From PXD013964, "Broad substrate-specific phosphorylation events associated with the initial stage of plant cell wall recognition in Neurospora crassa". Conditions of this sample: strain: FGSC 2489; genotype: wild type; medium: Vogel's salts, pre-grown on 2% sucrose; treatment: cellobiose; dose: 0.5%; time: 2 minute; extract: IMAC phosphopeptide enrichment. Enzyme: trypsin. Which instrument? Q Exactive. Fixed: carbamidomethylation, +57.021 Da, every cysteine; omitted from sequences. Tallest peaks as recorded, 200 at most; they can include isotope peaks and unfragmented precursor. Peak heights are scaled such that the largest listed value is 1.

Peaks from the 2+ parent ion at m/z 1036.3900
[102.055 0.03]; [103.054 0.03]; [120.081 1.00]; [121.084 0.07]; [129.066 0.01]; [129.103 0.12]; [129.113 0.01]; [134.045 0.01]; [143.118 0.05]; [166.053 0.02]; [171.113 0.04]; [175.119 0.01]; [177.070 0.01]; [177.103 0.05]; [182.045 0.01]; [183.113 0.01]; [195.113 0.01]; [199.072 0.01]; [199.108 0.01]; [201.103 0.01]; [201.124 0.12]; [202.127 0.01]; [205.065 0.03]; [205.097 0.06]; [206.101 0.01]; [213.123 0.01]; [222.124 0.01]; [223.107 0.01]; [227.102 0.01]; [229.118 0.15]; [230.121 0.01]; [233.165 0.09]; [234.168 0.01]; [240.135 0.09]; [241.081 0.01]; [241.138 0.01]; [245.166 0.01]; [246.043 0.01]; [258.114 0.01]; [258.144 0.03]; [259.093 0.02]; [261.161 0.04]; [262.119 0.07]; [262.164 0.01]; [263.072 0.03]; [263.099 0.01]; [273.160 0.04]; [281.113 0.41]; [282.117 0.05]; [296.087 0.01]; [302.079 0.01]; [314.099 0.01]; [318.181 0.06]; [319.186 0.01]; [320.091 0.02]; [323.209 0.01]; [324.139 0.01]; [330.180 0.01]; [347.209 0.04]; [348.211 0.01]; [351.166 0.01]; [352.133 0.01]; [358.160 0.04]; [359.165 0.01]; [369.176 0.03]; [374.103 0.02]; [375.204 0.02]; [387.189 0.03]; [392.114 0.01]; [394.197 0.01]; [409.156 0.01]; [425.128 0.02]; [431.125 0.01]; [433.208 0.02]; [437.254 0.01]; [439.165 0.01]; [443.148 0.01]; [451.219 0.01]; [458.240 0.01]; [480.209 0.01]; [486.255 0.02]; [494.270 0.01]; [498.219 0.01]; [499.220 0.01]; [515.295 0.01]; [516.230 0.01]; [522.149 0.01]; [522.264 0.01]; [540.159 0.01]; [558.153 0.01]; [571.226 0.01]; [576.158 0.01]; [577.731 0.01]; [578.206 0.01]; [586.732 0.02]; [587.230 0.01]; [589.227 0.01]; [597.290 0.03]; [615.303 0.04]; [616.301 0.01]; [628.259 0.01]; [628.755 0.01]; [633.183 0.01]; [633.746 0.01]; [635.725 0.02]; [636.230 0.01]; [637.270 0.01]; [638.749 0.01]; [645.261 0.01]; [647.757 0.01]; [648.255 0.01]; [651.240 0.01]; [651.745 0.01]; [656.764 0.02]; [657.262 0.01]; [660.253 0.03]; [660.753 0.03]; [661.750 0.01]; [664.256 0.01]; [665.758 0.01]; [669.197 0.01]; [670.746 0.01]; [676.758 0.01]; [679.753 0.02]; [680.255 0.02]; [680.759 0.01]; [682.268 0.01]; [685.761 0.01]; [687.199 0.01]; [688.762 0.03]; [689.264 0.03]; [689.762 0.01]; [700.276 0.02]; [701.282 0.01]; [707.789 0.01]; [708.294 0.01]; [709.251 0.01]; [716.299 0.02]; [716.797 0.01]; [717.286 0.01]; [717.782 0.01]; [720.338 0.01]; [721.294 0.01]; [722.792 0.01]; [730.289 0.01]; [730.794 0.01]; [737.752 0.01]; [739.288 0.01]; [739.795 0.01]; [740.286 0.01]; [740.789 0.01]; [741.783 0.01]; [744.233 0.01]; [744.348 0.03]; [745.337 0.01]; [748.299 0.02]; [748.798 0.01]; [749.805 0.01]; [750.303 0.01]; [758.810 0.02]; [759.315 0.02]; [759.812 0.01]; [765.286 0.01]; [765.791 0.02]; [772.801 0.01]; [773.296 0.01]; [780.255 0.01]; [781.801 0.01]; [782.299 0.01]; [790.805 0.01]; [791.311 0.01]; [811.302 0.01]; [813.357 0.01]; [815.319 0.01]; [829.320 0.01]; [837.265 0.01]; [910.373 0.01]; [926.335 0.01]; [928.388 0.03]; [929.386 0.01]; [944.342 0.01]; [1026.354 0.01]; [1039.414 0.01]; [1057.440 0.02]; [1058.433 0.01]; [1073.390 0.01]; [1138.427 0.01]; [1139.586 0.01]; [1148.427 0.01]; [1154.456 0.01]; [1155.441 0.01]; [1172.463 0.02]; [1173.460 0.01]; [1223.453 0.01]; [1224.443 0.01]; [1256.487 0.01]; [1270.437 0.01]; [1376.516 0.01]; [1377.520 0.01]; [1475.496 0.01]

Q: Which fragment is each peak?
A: 134.05 -> y1 +D; 281.11 -> y2 +F; 394.20 -> y3 +L; 451.22 -> y4 +G; 229.12 -> b2 +VE; 358.16 -> b3 +E; 486.26 -> b4 +K; 615.30 -> b5 +E; 744.35 -> b6 +E; 1026.35 -> b8 +S[+79.9663]D; 578.21 -> b9++ +E; 1270.44 -> b10 +D; 635.73 -> b10++; 709.25 -> b11++ +M[+15.9949]; 737.75 -> b12++ +G; 263.10 -> y2-H2O; 433.21 -> y4-H2O; 597.29 -> b5-H2O; 813.36 -> b7-H3PO4; 928.39 -> b8-H3PO4; 1057.44 -> b9-H3PO4; 1172.46 -> b10-H3PO4; 586.73 -> b10-H3PO4++; 660.25 -> b11-H3PO4++; 1376.52 -> b12-H3PO4; 688.76 -> b12-H3PO4++; 790.81 -> b14-H3PO4++; 201.12 -> a2; 143.12 -> GL-CO internal; 171.11 -> GL internal; 177.07 -> M[+15.9949]G-CO internal; 177.10 -> GF-CO internal; 205.07 -> M[+15.9949]G internal; 205.10 -> GF internal; 233.17 -> LF-CO internal; 240.14 -> EK-H2O internal; 241.08 -> EE-H2O internal; 258.14 -> EK internal; 259.09 -> EE internal; 261.16 -> LF internal; 262.12 -> GFG internal; 263.07 -> DM[+15.9949] internal; 318.18 -> FGL internal; 320.09 -> DM[+15.9949]G internal; 352.13 -> M[+15.9949]GF internal; 369.18 -> EEK-H2O internal; 374.10 -> EDM[+15.9949]-H2O internal; 375.20 -> GFGL internal; 387.19 -> EEK internal; 392.11 -> EDM[+15.9949] internal; 409.16 -> M[+15.9949]GFG internal; 516.23 -> EEKE internal; 102.06 -> imm. E; 120.08 -> imm. F; 121.08 -> imm. F iso1; 202.13 -> a2 iso1; 206.10 -> GF internal iso1; 230.12 -> b2 iso1; 234.17 -> LF-CO internal iso1; 241.14 -> EK-H2O internal iso1; 262.16 -> LF internal iso1; 282.12 -> y2 iso1; 319.19 -> FGL internal iso1; 359.17 -> b3 iso1; 587.23 -> b10-H3PO4++ iso1; 616.30 -> b5 iso1; 636.23 -> b10++ iso1; 660.75 -> b11-H3PO4++ iso1; 689.26 -> b12-H3PO4++ iso1; 689.76 -> b12-H3PO4++ iso2; 791.31 -> b14-H3PO4++ iso1; 929.39 -> b8-H3PO4 iso1; 1173.46 -> b10-H3PO4 iso1; 1377.52 -> b12-H3PO4 iso1

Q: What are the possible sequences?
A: VEEKEES[+79.9663]DEDM[+15.9949]GFGLFD
Chance of being right: 99%

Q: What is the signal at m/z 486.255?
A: The ion at m/z 486.255 is b4, corresponding to the first 4 residues (VEEK), charge 1+.